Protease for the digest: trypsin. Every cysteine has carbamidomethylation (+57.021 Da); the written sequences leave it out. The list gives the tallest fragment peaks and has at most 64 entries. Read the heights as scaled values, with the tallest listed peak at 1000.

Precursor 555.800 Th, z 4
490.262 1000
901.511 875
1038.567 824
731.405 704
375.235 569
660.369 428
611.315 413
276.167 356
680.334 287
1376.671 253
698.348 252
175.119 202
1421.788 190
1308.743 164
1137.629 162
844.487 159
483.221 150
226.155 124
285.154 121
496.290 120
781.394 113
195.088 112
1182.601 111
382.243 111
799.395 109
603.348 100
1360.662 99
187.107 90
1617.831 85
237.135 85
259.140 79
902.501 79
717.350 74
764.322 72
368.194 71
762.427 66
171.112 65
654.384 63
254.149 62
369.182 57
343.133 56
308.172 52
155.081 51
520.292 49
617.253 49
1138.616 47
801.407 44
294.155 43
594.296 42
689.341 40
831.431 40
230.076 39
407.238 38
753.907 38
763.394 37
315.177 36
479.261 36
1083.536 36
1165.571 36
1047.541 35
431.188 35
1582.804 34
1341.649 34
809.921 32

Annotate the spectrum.
y4	490.26
y9	901.51
y10	1038.57
y7	731.41
y3	375.24
y6	660.37
b6	611.32
y2	276.17
b7-H2O	680.33
b7	698.35
y1	175.12
y14	1421.79
y11	1137.63
y8	844.49
internal PGVND	483.22
b2	226.16
internal NGL	285.15
b5	496.29
internal HG	195.09
b12	1182.60
b4	382.24
b8	799.40
y5	603.35
b17	1617.83
internal VH	237.14
y2-NH3	259.14
internal PGVN	368.19
internal GL	171.11
internal PGV	254.15
internal HGI	308.17
internal PG	155.08
internal VHG	294.16
b6-NH3	594.30
internal ND	230.08
internal GLVH	407.24
b5-NH3	479.26
b11	1083.54
b12-NH3	1165.57

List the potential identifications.
* KPGVNDSTNGLVHGIAGLDVTR: almost certain